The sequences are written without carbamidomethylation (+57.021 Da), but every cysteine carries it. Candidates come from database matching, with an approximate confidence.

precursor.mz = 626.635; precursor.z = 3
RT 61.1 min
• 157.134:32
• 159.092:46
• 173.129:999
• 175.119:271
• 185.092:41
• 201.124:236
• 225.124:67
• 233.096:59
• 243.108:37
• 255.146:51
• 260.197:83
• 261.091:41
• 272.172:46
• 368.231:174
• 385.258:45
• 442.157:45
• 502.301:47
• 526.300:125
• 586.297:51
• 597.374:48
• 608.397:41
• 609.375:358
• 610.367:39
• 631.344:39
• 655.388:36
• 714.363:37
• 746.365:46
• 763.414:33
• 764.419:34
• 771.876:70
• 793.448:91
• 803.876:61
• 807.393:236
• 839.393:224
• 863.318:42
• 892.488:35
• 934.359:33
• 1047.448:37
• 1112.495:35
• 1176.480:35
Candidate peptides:
#1 SLADEERM[+15.9949]DALENQLK 90%
Modified residues: oxidation on M8
Chemical formula: C76H128N22O31S
Matched intensity: 52%
Cleavages seen: 6 of 15
Fragment assignments:
mz,ion
260.20,y2
502.30,y4
631.34,y5
746.37,y12++
803.88,y13++
839.39,y14++
201.12,b2
714.36,y12-CH4SO++
771.88,y13-CH4SO++
807.39,y14-CH4SO++
173.13,a2
243.11,NQ internal

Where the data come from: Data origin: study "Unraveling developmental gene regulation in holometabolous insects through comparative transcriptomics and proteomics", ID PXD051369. Biological source: Bombyx mori. The proteins underwent trypsin digestion. Instrument: Orbitrap Exploris 480; fragmentation: HCD.